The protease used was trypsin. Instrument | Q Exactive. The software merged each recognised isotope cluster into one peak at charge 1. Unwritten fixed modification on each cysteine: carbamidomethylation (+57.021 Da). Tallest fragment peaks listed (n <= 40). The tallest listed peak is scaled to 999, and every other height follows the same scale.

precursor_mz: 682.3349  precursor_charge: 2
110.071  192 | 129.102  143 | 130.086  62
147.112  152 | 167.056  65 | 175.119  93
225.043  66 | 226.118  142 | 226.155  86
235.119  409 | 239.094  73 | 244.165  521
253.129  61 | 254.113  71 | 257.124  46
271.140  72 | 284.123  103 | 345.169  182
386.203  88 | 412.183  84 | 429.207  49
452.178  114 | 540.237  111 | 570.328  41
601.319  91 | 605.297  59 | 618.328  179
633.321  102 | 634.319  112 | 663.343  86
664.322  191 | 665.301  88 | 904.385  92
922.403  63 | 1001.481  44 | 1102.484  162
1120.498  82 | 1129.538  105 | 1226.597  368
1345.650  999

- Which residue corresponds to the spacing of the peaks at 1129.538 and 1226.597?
  The separation is 97.059, consistent with proline (P) at residue mass 97.053.

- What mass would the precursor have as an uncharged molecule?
  Take the m/z, subtract 1.00728, multiply what remains by 2, and you get 1362.655 Da.

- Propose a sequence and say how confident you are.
  HPQQEASGSPTPK (confident, 99%)

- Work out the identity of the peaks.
  y1 (147.112), y2 (244.165), y10 (1001.481), y11 (1129.538), y12 (1226.597), b2 (235.119), b9 (922.403), b11 (1120.498), y1-H2O (129.102), y1-NH3 (130.086), y2-H2O (226.155), y12-NH3++ (605.297), b3-H2O (345.169), b9-H2O (904.385), b11-H2O (1102.484), internal-PQ (226.118), internal-QQ (257.124), imm. H (110.071)

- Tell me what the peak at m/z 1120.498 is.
  The peak at m/z 1120.498 is the ion b11, which here means the first 11 residues (HPQQEASGSPT), charge 1+.

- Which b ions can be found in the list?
  b2, b9 and b11.

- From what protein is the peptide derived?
  High mobility group protein HMG-I/HMG-Y (hmga1a, Q6NV11), residues 28 to 40.

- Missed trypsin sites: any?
  None.